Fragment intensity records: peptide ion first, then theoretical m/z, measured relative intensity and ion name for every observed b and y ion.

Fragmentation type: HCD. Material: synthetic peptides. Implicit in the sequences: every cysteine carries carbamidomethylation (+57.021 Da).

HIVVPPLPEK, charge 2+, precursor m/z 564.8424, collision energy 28
[147.113, 12] [y(1)]
[251.150, 78] [b(2)]
[273.674, 6] [b(5)(2+)]
[276.155, 3] [y(2)]
[322.200, 4] [b(6)(2+)]
[350.219, 26] [b(3)]
[373.208, 64] [y(3)]
[449.287, 46] [b(4)]
[486.292, 2] [y(4)]
[546.340, 3] [b(5)]
[583.345, 5] [y(5)]
[643.393, 1] [b(6)]
[680.398, 100] [y(6)]
[756.477, 29] [b(7)]
[779.466, 21] [y(7)]
[878.535, 93] [y(8)]
[982.572, 3] [b(9)]
[991.619, 22] [y(9)]

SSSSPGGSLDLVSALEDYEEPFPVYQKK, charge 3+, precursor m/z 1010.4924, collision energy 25
[175.071, 33] [b(2)]
[349.135, 19] [b(4)]
[403.266, 5] [y(3)]
[566.330, 6] [y(4)]
[714.364, 7] [y(11)(2+)]
[762.451, 22] [y(6)]
[928.459, 7] [y(15)(2+)]
[971.975, 19] [y(16)(2+)]
[1006.572, 27] [y(8)]
[1021.509, 9] [y(17)(2+)]
[1135.565, 22] [y(19)(2+)]
[1192.107, 8] [y(20)(2+)]
[1235.623, 8] [y(21)(2+)]
[1264.134, 9] [y(22)(2+)]
[1264.657, 45] [y(10)]
[1292.645, 20] [y(23)(2+)]
[1341.171, 100] [y(24)(2+)]
[1384.687, 8] [y(25)(2+)]

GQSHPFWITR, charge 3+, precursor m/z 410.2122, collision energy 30
[175.119, 32] [y(1)]
[186.087, 10] [b(2)]
[195.129, 1] [y(3)(2+)]
[276.167, 31] [y(2)]
[389.251, 42] [y(3)]
[410.229, 25] [y(6)(2+)]
[478.759, 4] [y(7)(2+)]
[522.275, 2] [y(8)(2+)]
[575.330, 42] [y(4)]
[654.299, 2] [b(6)]
[722.398, 21] [y(5)]
[819.451, 100] [y(6)]
[840.379, 1] [b(7)]

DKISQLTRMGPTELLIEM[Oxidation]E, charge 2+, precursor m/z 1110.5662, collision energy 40
[148.060, 31] [y(1)]
[244.129, 97] [b(2)]
[295.096, 100] [y(2)]
[357.213, 71] [b(3)]
[424.138, 13] [y(3)]
[444.245, 10] [b(4)]
[572.304, 13] [b(5)]
[664.853, 13] [b(12)(2+)]
[685.388, 11] [b(6)]
[729.375, 83] [b(13)(2+)]
[785.917, 42] [b(14)(2+)]
[942.537, 27] [b(8)]
[1073.577, 16] [b(9)]
[1130.599, 25] [b(10)]
[1457.742, 20] [b(13)]

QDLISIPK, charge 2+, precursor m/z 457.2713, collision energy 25
[147.113, 15] [y(1)]
[244.093, 62] [b(2)]
[244.166, 100] [y(2)]
[335.729, 3] [y(6)(2+)]
[357.177, 31] [b(3)]
[357.250, 9] [y(3)]
[393.242, 3] [y(7)(2+)]
[444.282, 70] [y(4)]
[470.261, 11] [b(4)]
[557.366, 82] [y(5)]
[670.450, 32] [y(6)]
[785.477, 34] [y(7)]